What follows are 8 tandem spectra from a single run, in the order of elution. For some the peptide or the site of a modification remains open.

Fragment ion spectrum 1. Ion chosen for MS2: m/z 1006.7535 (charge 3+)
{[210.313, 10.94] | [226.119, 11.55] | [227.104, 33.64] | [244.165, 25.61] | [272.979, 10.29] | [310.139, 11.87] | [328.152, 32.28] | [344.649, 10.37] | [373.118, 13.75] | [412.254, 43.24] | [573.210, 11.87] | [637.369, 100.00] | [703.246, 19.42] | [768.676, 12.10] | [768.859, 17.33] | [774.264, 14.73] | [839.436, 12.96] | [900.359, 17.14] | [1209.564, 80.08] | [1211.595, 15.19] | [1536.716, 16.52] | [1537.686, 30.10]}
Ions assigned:
- y(6), 637.37
- y(12), 1209.56
- y(4), 412.25
- PE internal, 227.10
- y(2), 244.17
- y(15)++, 768.86
- y(15), 1536.72
- PC[Carbamidomethyl]D internal, 373.12
- PTGDSD internal, 573.21
- PQ internal, 226.12
Putative peptide: SVPC[Carbamidomethyl]DSNEANEMM[Oxidation]PETPTGDSDPQPAPK as its M+1 isotope
Match probability: 30%
Could also be: SVPC[Carbamidomethyl]DSNEANEM[Oxidation]MPETPTGDSDPQPAPK as its M+1 isotope (prob. 25%)

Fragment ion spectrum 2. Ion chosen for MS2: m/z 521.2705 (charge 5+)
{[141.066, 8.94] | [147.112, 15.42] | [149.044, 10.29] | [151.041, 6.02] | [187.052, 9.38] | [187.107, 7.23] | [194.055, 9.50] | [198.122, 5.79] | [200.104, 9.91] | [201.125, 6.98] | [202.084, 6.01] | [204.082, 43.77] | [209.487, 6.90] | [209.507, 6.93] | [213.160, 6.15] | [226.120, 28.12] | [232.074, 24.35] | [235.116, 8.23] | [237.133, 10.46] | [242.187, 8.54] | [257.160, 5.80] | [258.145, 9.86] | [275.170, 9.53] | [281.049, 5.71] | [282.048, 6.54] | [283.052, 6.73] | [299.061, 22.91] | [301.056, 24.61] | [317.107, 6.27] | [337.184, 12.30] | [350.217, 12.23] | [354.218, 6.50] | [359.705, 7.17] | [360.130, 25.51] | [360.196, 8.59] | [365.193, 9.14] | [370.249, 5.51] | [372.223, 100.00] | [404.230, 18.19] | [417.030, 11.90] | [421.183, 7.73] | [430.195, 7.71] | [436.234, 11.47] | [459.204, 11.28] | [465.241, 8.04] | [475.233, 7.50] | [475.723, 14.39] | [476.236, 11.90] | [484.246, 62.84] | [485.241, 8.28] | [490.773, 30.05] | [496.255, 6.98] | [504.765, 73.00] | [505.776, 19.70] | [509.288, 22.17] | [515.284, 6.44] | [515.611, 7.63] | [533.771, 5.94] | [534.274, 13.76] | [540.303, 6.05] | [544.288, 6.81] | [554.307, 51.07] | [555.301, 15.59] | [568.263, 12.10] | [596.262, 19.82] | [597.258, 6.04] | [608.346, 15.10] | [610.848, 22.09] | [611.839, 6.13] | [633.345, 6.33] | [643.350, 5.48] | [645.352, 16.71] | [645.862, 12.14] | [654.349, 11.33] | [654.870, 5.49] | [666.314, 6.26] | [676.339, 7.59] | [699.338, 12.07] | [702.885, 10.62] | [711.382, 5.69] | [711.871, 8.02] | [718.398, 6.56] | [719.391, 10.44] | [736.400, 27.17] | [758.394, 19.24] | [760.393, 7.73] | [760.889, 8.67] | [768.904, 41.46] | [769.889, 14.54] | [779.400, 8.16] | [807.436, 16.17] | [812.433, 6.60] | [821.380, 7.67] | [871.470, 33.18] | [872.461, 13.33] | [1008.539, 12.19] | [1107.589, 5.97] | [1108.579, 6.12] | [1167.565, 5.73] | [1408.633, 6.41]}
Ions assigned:
- y(3), 372.22
- b(8)++, 504.77
- y(8)++, 484.25
- b(9)++, 554.31
- C[Carbamidomethyl]A-CO internal, 204.08
- b(13)++, 768.90
- b(7), 871.47
- y(6), 736.40
- C[Carbamidomethyl]AQ internal, 360.13
- C[Carbamidomethyl]A internal, 232.07
- y(4), 509.29
- b(10)++, 610.85
- b(6), 758.39
- y(7)++, 404.23
- b(11)-H2O++, 645.35
- y(7), 807.44
- y(1), 147.11
- y(5), 608.35
- y(8)-NH3++, 475.72
- LHV internal, 350.22
- b(8), 1008.54
- b(7)++, 436.23
- b(11)++, 654.35
- VC[Carbamidomethyl]AQ internal, 459.20
- HV internal, 237.13
- y(6)-NH3, 719.39
- AQ internal, 200.10
- y(2)-NH3, 258.15
- y(2), 275.17
- QVH internal, 365.19
- b(13)-NH3++ isotope, 760.89
- y(6)-NH3++, 360.20
- b(2), 242.19
- HP internal, 235.12
- VDLH internal, 465.24
- b(13)-NH3++, 760.39
- ISND internal, 430.20
- b(8)-NH3++, 496.26
- b(4), 544.29
- SND internal, 317.11
- VI internal, 213.16
- b(9), 1107.59
- y(9)++, 533.77
- y(2)-H2O, 257.16
- b(12)++, 711.38
- b(3), 370.25
- b(5), 643.35
Putative peptide: KLQC[Propionamide]VDLHVISNDVC[Carbamidomethyl]AQVHPQK
Match probability: 75%

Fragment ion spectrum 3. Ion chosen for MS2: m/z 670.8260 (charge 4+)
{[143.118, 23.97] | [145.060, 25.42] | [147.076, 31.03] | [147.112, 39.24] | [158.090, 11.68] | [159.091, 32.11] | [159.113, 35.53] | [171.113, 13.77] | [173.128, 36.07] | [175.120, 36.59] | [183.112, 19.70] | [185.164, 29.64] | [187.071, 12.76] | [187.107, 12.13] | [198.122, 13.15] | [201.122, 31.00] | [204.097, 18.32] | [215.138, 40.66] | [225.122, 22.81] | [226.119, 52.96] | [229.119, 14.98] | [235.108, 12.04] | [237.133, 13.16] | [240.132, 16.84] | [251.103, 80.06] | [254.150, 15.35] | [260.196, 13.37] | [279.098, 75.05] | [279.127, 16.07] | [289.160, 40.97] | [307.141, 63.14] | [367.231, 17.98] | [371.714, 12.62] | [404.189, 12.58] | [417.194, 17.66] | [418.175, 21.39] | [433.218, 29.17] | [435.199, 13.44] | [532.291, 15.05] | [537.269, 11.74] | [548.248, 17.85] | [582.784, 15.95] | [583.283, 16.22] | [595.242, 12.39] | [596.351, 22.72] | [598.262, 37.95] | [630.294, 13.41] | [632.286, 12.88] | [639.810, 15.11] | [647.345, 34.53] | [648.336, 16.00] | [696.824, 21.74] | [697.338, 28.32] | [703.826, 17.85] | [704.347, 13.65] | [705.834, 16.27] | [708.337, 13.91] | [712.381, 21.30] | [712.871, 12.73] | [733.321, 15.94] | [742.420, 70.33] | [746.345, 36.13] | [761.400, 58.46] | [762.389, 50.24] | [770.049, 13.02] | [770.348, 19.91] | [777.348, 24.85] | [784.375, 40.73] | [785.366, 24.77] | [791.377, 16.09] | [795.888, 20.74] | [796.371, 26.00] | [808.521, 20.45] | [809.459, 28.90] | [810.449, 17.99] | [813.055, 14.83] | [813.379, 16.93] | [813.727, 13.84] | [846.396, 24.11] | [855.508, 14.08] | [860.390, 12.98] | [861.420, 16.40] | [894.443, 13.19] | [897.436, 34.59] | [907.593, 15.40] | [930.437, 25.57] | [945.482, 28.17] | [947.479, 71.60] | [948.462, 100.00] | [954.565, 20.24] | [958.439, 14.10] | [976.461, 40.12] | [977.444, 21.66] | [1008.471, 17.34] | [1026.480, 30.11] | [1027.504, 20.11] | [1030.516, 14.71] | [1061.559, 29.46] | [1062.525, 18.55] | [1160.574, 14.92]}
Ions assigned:
- b(17)++, 948.46
- y(2), 307.14
- b(3)-H2O, 226.12
- y(6), 784.38
- b(9), 976.46
- y(1), 147.11
- y(4), 598.26
- y(12)++, 746.35
- y(7), 897.44
- y(8), 1026.48
- EFR internal, 433.22
- y(5), 697.34
- b(2), 145.06
- y(11)++, 696.82
- y(3)-NH3, 418.18
- y(13)++, 795.89
- EFRN[Deamidated] internal, 548.25
- y(8)-H2O, 1008.47
- b(7), 791.38
- b(9)-H2O, 958.44
- y(3), 435.20
- y(10)-H2O++, 630.29
Putative peptide: GSVEFRN[Deamidated]GQLVVDNHEISVYQC[Carbamidomethyl]K as its M+1 isotope
Match probability: 85%

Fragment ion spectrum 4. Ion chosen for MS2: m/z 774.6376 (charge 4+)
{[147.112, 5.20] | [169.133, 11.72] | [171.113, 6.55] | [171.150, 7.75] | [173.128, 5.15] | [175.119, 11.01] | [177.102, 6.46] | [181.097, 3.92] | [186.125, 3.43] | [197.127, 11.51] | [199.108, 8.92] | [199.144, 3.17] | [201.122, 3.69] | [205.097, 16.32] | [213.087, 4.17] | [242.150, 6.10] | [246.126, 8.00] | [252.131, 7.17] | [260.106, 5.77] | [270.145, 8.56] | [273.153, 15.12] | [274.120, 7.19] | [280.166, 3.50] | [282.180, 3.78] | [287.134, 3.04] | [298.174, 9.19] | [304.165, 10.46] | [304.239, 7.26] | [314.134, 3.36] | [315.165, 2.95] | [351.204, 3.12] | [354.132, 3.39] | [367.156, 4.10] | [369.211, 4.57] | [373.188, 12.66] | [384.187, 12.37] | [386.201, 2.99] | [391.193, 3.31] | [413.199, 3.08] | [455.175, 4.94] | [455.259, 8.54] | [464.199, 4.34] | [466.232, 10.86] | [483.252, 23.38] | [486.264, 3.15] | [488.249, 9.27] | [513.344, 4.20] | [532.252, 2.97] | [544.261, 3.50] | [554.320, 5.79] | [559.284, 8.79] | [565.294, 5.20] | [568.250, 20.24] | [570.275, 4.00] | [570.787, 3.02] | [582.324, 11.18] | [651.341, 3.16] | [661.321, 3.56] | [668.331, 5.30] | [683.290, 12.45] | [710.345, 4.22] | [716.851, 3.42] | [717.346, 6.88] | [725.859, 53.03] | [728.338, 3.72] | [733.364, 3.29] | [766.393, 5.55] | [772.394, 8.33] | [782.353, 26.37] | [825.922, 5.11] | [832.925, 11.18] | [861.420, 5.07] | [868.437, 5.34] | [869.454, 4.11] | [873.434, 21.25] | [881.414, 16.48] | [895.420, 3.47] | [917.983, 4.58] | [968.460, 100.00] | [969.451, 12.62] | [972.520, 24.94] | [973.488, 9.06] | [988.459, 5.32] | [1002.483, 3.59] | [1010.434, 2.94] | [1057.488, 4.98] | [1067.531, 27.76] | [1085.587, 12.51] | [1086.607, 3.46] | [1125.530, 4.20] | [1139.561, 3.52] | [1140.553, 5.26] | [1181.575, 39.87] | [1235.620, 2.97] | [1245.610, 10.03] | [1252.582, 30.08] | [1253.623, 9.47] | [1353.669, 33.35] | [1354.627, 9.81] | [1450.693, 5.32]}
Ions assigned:
- y(14)++, 832.93
- y(1), 175.12
- a(2), 171.15
- y(15)++, 868.44
- b(9), 988.46
- y(16)++, 917.98
- b(7)-H2O, 710.35
- y(4), 513.34
- y(9)++, 570.28
- b(7), 728.34
- y(9), 1139.56
- b(5), 544.26
- b(2), 199.14
- y(10)-NH3, 1235.62
Putative peptide: VVETDPSPYC[Carbamidomethyl]IVAPDTVIHC[Carbamidomethyl]E[Methyl]GEPIKR
Match probability: 20%
Could also be: VVETDPSPYC[Carbamidomethyl]IVAPDTVIHC[Carbamidomethyl]EGE[Methyl]PIKR (prob. 20%)

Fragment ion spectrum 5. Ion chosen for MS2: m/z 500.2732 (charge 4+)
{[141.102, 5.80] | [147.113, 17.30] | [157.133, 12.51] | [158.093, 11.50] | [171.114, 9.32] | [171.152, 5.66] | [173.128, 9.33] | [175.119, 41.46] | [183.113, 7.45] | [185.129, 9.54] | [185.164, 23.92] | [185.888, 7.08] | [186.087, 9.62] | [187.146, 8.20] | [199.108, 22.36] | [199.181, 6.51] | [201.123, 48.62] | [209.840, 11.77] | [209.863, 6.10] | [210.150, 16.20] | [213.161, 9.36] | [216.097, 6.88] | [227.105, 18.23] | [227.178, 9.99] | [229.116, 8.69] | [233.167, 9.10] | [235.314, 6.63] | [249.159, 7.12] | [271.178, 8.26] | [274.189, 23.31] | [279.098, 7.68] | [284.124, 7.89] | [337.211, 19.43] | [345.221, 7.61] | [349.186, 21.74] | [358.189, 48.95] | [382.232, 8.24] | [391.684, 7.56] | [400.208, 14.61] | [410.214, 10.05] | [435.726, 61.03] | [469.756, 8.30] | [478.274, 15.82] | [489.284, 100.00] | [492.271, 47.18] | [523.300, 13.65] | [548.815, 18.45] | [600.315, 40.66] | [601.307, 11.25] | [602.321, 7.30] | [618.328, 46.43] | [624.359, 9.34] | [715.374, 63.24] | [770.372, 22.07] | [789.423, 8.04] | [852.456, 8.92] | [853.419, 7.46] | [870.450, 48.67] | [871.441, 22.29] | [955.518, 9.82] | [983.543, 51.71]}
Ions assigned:
- y(5), 489.28
- y(7), 715.37
- b(8)++, 435.73
- b(9), 983.54
- y(7)++, 358.19
- b(8), 870.45
- b(9)++, 492.27
- y(6), 618.33
- y(1), 175.12
- y(6)-H2O, 600.32
- PE-CO internal, 199.11
- y(7)-H2O++, 349.19
- b(10)++, 548.82
- PE internal, 227.11
- b(7)++, 400.21
- b(5), 523.30
- AL-CO internal, 157.13
- y(1)-NH3, 158.09
- b(4), 410.21
- AN internal, 186.09
- AL internal, 185.13
- GL internal, 171.11
- y(2)-NH3, 271.18
- PEG internal, 284.12
- y(3), 345.22
- b(8)-NH3, 853.42
Putative peptide: KGSHIFEALLANPEGSGLR as its M+2 isotope
Match probability: 98%

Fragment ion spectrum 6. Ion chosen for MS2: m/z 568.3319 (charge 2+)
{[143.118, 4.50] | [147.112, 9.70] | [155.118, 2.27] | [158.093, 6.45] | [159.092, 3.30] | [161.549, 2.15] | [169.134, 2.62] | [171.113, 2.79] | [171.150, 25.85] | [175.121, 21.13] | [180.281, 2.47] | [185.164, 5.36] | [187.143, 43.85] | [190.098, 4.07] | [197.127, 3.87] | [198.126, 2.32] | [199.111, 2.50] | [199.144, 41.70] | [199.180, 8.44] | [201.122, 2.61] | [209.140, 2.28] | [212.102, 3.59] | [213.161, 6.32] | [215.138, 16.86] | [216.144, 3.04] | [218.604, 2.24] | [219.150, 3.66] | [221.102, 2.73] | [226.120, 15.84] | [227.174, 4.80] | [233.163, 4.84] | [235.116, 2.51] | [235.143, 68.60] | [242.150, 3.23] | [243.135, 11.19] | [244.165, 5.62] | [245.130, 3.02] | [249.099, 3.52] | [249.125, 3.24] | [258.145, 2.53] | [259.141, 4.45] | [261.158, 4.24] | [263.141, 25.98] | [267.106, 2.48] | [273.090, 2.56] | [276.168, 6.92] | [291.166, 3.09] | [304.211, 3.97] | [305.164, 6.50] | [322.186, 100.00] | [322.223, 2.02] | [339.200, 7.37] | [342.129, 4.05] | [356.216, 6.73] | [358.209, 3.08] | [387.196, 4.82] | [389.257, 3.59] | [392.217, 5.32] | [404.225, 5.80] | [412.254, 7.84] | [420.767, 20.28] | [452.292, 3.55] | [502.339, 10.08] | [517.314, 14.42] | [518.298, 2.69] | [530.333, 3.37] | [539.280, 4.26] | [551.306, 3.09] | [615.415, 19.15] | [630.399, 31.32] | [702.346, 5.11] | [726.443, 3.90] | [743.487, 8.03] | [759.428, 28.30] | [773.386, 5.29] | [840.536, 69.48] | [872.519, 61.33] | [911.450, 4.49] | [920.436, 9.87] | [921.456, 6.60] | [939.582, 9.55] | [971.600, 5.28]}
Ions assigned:
- a(2), 235.14
- y(7), 872.52
- y(5), 630.40
- y(6), 759.43
- b(2), 263.14
- y(1), 175.12
- y(4), 517.31
- y(2), 276.17
- y(1)-NH3, 158.09
- y(3), 404.23
- y(8), 971.60
- y(3)-NH3, 387.20
- y(2)-NH3, 259.14
- b(3)-H2O, 358.21
- b(2)-H2O, 245.13
Putative peptide: YVLELLQTR as its M+1 isotope
Match probability: 99%

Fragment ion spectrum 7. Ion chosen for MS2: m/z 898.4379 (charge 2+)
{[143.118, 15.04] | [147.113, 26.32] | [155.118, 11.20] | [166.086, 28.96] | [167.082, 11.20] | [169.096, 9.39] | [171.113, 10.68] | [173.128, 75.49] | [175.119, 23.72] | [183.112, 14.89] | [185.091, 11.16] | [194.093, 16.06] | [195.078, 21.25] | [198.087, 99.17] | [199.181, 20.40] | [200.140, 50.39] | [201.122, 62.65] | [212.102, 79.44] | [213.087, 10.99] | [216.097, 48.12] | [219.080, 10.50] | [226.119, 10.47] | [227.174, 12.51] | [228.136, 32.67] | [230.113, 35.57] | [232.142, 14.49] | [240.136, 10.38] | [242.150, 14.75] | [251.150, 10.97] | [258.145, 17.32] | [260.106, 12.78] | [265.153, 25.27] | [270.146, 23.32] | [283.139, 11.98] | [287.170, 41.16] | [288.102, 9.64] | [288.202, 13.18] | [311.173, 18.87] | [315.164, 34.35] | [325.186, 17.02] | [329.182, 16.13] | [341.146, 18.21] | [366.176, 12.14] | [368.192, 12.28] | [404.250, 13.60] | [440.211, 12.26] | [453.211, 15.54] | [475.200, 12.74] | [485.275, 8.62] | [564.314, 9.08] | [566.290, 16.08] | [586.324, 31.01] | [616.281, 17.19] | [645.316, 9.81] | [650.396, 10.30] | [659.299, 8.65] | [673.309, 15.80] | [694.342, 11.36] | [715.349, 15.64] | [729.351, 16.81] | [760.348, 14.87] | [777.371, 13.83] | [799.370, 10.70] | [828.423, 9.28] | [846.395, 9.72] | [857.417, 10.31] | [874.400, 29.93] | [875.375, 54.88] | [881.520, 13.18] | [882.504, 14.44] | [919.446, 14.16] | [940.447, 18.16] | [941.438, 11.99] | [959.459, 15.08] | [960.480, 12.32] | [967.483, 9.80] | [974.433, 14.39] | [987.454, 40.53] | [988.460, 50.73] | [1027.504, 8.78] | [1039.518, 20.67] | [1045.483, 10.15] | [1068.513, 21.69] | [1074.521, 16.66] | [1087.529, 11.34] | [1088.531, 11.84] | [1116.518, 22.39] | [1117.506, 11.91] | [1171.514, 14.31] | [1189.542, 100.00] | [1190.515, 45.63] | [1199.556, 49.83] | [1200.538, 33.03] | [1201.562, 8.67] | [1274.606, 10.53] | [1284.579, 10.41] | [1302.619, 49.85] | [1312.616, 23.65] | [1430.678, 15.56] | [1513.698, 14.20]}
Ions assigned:
- b(11), 1189.54
- b(3)-H2O, 198.09
- b(12), 1302.62
- b(3), 216.10
- a(4), 287.17
- b(9), 987.45
- b(4), 315.16
- b(8), 874.40
- y(1), 166.09
- y(2), 265.15
- QTV-H2O internal, 311.17
- SAV internal, 258.15
- b(10), 1074.52
- QTV internal, 329.18
- b(13), 1430.68
- HLSD internal, 453.21
- b(11)-H2O, 1171.51
- b(14)-H2O, 1513.70
- b(5), 475.20
- b(12)-H2O, 1284.58
- SAV-H2O internal, 240.14
- a(8), 846.40
Putative peptide: GSAVC[Carbamidomethyl]VYHLSDIQTVF
Match probability: 99%

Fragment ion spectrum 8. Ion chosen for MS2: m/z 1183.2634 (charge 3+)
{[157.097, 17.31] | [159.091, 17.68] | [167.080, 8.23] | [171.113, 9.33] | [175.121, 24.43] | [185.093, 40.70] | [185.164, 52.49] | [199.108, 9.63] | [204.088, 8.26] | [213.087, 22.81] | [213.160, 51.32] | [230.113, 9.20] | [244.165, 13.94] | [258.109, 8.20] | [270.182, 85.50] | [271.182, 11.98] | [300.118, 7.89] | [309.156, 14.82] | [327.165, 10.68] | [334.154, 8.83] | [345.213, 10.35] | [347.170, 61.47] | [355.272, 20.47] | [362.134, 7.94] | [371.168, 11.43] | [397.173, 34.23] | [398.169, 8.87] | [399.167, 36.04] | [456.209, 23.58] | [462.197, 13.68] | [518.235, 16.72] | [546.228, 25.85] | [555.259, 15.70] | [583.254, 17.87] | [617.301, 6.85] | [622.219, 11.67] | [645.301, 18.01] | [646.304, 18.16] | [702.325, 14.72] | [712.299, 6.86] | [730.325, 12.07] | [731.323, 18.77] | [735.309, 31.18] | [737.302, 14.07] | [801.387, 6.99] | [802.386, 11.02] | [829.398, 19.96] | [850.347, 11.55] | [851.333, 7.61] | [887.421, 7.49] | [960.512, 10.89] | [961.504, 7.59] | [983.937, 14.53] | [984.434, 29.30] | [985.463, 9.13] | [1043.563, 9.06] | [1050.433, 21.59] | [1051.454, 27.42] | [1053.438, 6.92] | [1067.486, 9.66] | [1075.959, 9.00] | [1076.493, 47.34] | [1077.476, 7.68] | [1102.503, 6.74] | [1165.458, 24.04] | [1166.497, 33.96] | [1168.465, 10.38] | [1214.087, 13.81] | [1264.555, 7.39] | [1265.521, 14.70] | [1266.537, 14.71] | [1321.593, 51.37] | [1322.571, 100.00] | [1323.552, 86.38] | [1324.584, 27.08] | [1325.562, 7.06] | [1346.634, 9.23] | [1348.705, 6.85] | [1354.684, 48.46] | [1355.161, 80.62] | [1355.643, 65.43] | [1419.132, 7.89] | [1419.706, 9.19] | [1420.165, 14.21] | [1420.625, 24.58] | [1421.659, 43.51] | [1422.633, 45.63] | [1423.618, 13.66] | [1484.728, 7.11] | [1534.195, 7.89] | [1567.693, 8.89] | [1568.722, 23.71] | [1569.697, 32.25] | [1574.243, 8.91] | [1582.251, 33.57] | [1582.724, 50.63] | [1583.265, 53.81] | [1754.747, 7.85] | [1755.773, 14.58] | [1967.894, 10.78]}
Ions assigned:
- b(3), 270.18
- y(24)++, 1355.64
- y(28)++, 1583.27
- a(2), 185.16
- b(2), 213.16
- y(11)-H2O, 1354.68
- y(18)-H2O++, 1076.49
- y(1), 175.12
- PTQE internal, 456.21
- Imm-W, 159.09
- PTQ-H2O internal, 309.16
- y(25)++, 1420.17
- y(4)++, 271.18
- PTQ internal, 327.17
- y(24)-H2O++, 1346.63
- y(8), 1043.56
- y(28)-H2O++, 1574.24
Putative peptide: VLGLPTQEPALGTTC[Carbamidomethyl]YASGW[Oxidation]GSIEPEEFLRPR
Match probability: 35%

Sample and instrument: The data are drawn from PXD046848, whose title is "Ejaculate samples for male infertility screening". The sample was prepared from Homo sapiens. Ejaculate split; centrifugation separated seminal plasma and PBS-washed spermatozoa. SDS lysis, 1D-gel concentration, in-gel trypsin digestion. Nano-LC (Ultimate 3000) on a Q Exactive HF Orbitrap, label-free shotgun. The sample: material: spermatozoa; clinical group: healthy normozoospermic fertile. The digest was prepared with trypsin. The instrument in this experiment was Q Exactive HF.